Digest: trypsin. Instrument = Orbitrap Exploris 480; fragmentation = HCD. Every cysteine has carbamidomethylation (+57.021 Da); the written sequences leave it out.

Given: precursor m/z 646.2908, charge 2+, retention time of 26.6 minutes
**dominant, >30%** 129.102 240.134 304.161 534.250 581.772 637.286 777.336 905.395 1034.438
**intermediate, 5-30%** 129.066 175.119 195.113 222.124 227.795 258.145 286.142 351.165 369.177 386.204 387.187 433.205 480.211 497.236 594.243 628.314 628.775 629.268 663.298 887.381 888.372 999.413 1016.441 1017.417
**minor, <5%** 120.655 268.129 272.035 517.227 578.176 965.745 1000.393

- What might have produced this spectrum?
  1) EKEQNETEER: firm

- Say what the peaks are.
  175.12 -> y1+, 304.16 -> y2+, 433.21 -> y3+, 534.25 -> y4+, 663.30 -> y5+, 777.34 -> y6+, 905.40 -> y7+, 1034.44 -> y8+, 581.77 -> y9++, 258.15 -> b2+, 387.19 -> b3+, 517.23 -> y4-NH3+, 887.38 -> y7-H2O+, 888.37 -> y7-NH3+, 1017.42 -> y8-NH3+, 240.13 -> b2-H2O+, 369.18 -> b3-H2O+, 497.24 -> b4-H2O+, 637.29 -> precursor-H2O++, 386.20 -> internal KEQ

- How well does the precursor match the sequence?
  The theoretical m/z is 646.2917, which gives an error of -1.3 ppm.